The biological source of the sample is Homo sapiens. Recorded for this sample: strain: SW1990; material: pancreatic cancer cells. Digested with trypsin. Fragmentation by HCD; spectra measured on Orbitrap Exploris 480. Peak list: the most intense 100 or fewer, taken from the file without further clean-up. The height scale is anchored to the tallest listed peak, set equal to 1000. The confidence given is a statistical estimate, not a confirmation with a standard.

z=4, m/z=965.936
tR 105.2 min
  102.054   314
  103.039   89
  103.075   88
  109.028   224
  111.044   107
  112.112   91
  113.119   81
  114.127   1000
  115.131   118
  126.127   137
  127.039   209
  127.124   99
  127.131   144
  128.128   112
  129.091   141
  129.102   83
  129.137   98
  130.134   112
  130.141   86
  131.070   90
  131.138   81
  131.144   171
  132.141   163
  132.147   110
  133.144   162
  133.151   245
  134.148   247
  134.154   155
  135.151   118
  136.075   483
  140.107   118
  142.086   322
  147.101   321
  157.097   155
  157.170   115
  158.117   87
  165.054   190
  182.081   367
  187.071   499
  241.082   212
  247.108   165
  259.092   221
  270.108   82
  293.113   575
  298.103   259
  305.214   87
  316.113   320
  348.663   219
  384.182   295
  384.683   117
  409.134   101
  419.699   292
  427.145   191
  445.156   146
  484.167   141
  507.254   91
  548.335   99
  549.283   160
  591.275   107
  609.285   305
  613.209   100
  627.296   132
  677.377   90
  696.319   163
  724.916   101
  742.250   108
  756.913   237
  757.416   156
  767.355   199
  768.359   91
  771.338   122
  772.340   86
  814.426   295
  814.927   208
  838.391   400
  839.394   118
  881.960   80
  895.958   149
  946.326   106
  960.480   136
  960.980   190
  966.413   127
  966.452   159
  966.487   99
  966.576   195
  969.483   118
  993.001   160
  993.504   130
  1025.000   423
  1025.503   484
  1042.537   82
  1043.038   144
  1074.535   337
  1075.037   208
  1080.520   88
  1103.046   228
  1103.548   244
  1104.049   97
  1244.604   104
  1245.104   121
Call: (tmtpro)-EDM(ox)AALEK(tmtpro)DYEEVGVDSVEGEGEEEGEEY (almost certain, 99%)
Elemental formula: C150[13C]14H248N32[15N]4O68S
Theoretical neutral mass: 3859.7126 Da
Matched intensity: 52%
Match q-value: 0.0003
Explained peaks:
293.11	y2-18
1025.50	b12^2+ isotope
136.08	Y immonium
1025.00	b12^2+
838.39	b5
182.08	y1
1074.54	b13^2+
316.11	int EGE
102.05	E immonium
814.43	b9^2+
298.10	int EGE-18
134.15	reporter ion
133.15	reporter ion
1103.55	b14^2+ isotope
756.91	b8^2+
1103.05	b14^2+
1075.04	b13^2+ isotope
814.93	b9^2+ isotope
767.36	b4
960.98	b11^2+ isotope
131.14	reporter ion
696.32	b3
132.14	reporter ion
133.14	reporter ion
549.28	b2
757.42	b8^2+ isotope
134.15	reporter ion
895.96	b10^2+
445.16	int EGEE
127.13	reporter ion
126.13	reporter ion
960.48	b11^2+
1245.10	b17-18^2+ isotope
135.15	reporter ion
839.39	b5 isotope
128.13	reporter ion
130.13	reporter ion
132.15	reporter ion
1244.60	b17-18^2+
127.12	reporter ion
129.14	reporter ion
1104.05	b14^2+ 2nd isotope
768.36	b4 isotope
677.38	int EK(tmtpro)D
1080.52	b7
305.21	cleaved tag
130.14	reporter ion
131.14	reporter ion